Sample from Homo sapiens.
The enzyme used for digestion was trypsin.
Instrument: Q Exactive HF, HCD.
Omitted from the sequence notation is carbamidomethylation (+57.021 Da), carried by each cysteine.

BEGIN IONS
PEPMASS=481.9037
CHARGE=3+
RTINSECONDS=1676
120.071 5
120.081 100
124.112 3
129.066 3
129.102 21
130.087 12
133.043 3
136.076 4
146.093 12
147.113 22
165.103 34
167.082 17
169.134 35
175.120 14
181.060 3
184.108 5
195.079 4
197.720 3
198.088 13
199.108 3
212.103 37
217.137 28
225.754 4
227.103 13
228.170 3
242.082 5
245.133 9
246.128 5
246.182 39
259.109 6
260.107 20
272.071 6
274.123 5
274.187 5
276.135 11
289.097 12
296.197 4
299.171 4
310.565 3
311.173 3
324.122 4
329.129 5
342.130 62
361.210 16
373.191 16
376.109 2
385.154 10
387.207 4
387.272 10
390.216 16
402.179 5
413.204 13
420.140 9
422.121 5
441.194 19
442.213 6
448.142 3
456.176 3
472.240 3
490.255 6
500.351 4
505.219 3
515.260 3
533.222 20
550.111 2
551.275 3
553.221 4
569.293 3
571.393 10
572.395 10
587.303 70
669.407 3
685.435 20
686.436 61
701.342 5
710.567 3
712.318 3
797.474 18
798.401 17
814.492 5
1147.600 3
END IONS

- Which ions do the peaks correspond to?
  129.10 y1-H2O | 130.09 y1-NH3 | 133.04 immonium C(cam) | 147.11 y1 | 217.14 a2 | 228.17 y2-H2O | 245.13 b2 | 246.18 y2 | 324.12 internal PED-H2O | 342.13 internal PED | 361.21 y3 | 373.19 b3 | 402.18 internal QCL | 420.14 internal MQC | 456.18 internal NPED | 472.24 y4-H2O | 490.26 y4 | 533.22 b4 | 569.29 y5-H2O | 587.30 y5 | 701.34 y6 | 798.40 y7

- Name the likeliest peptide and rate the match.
  * LMQCLPNPEDVK (0.99)

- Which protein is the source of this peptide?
  C4b-binding protein alpha chain (C4BPA, P04003), residues 555 to 566.

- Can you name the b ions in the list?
  b2, b3 and b4.

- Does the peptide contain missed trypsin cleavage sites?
  No site was missed.

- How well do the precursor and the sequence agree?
  The theoretical value, m/z 481.9039, yields a relative error of -0.3 ppm.